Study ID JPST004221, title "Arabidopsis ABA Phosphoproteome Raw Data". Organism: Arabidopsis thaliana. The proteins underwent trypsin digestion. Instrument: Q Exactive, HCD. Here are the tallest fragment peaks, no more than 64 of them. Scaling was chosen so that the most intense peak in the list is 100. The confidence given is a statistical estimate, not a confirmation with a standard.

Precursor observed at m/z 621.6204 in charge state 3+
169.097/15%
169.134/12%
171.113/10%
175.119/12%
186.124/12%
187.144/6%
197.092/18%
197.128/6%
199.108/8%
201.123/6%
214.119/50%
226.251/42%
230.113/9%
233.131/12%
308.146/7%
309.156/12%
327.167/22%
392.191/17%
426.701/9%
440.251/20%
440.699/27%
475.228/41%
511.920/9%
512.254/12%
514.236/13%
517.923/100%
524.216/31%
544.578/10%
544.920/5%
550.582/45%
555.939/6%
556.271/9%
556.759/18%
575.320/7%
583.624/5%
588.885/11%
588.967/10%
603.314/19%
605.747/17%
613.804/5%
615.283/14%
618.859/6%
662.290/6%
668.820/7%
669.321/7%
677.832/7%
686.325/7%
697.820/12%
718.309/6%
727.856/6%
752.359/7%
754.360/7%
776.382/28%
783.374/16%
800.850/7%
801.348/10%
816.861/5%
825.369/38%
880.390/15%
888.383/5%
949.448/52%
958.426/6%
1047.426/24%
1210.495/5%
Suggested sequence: VNPTQLYPS(+79.97)PATSHDR
Chance of being right: 99%
Precursor error: +1.8 ppm | Explained intensity: 60% | Cleavages seen: 9 of 15 | Precursor neutral mass: 1861.839 Da | Order not shown by the fragments: V1-N2, P3-Q5, P8-S9, S13-D15
Fragment assignments:
949.448	y9-H3PO4
214.119	b2
550.582	y14³⁺
475.228	y9-H3PO4²⁺
825.369	y14²⁺
524.216	y9²⁺
776.382	y14-H3PO4²⁺
1047.426	y9
327.167	int PTQ
440.251	int PTQL
603.314	int PTQLY
556.759	y10-H3PO4²⁺
197.092	b2-NH3
605.747	y10²⁺
392.191	y7²⁺
783.374	y7
169.097	int PA
615.283	y5
514.236	y4
175.119	y1
186.124	a2
309.156	int PTQ-H2O
171.113	int PT-CO
230.113	int TQ
426.701	y8-H3PO4²⁺
199.108	int PT
308.146	y5²⁺
686.325	y6
727.856	y13-H3PO4²⁺
662.290	y11²⁺
1210.495	y10
816.861	y14-NH3²⁺